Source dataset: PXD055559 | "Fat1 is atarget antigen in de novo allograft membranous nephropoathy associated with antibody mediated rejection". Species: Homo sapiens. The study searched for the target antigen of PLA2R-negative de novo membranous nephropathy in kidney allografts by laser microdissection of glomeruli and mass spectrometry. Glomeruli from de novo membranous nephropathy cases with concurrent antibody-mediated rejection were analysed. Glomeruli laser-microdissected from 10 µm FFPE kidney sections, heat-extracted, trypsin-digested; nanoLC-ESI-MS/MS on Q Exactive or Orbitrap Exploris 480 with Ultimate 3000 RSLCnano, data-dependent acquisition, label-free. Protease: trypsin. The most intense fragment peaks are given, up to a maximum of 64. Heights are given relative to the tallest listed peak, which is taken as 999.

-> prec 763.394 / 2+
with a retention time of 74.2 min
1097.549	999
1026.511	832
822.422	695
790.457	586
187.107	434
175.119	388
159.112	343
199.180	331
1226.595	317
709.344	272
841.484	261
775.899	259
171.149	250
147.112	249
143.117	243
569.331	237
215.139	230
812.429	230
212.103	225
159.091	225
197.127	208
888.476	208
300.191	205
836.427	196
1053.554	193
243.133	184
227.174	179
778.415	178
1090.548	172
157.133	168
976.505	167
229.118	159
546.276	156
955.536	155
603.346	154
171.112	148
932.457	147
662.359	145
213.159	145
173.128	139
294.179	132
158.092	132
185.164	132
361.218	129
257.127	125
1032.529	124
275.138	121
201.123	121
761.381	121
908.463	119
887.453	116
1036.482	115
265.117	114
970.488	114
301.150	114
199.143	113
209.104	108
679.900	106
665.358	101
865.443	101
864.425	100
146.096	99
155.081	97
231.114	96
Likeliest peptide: SVLEAGFLYGQWR (very strong)
Elemental formula: C72H104N18O19
Matched intensity: 36%
Protein match: Gap junction alpha-4 protein (GJA4, P35212)
Measured neutral mass: 1524.773 Da
Order taken from the database: S1-V2, G6-F7, G10-W12
What each peak is: 175.119 [y(1)] | 546.276 [y(4)] | 709.344 [y(5)] | 822.422 [y(6)] | 1026.511 [y(8)] | 1097.549 [y(9)] | 1226.595 [y(10)] | 187.107 [b(2)] | 300.191 [b(3)] | 158.092 [y(1)-NH3] | 159.112 [a(2)] | 159.091 [imm W]
Probably mixed in: SVNVSLTQEELDSGLDELSVR, charge 3, m/z 764.05; its peaks: 301.150 [b(3)] | 361.218 [y(3)] | 603.346 [y(5)] | 888.476 [y(8)]